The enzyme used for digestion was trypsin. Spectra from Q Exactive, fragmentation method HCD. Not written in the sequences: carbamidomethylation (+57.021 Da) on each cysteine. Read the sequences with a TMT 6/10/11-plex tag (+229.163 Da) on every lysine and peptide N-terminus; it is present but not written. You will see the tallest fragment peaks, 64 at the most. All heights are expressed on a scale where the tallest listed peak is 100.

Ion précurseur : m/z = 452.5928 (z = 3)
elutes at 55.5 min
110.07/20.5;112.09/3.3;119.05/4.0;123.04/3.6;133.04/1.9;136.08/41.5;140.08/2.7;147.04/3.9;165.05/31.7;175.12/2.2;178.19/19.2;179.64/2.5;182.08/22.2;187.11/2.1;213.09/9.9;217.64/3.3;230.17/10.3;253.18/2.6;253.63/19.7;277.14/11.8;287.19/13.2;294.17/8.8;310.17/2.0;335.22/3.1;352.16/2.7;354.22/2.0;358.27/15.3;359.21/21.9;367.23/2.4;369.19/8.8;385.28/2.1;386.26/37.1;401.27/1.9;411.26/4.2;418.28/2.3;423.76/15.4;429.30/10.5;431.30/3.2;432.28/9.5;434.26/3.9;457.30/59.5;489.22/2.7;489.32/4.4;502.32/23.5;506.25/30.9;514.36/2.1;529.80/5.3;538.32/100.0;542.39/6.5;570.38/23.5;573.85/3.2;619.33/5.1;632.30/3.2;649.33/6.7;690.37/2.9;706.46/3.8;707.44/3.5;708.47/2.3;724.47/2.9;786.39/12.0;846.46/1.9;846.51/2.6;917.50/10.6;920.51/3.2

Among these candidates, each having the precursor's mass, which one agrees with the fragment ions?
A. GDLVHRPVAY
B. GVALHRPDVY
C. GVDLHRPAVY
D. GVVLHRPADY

B, namely GVALHRPDVY.

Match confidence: very high, 99%
Interpreted peaks: b8^2 (538.32), b3 (457.30), imm Y (136.08), b2 (386.26), internal-HRPD (506.25), b4 (570.38), y1 (182.08), imm H (110.07), b6-NH3^2 (423.76), a2 (358.27), b1 (287.19), y6 (786.39), a3 (429.30), cleaved tag (230.17), internal-PD (213.09), b6^2 (432.28), internal-RPD (369.19), internal-HR (294.17), y5 (649.33), a4 (542.39), b8-NH3^2 (529.80), b5 (707.44), imm R-NH3 (112.09), y5-NH3 (632.30), b6-NH3 (846.51), b5^2 (354.22)